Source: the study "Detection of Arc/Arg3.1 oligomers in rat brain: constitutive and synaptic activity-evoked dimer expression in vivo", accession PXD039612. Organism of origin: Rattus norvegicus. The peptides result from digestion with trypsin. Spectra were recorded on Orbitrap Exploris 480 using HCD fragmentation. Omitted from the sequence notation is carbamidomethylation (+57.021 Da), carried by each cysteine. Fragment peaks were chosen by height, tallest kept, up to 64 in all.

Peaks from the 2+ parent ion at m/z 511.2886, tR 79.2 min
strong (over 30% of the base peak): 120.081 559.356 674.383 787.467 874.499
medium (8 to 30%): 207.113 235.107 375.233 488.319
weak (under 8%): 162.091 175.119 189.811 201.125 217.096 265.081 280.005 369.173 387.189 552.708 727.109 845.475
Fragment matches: y1 +R 175.12; y3 +SL 375.23; y4 +L 488.32; y5 +A 559.36; y6 +D 674.38; y7 +L 787.47; y8 +S 874.50; b2 +FS 235.11; b2-18 217.10; a2 207.11; internal-SL 201.13; internal-SLDA 387.19; imm(F) 120.08
Call: FSLDALSLR
How sure: 0.99
Not ruled out: n/a
Formula: C46H76N12O14 | Calculated monoisotopic mass: 1020.5604 Da | Mass error: +2.2 ppm | Explained intensity: 92% | Bonds covered: 7 of 8 | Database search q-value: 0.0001 | Protein: Cytoplasmic dynein 1 light intermediate chain 1 (Dync1li1, Q9QXU8) | Position in protein: 134-142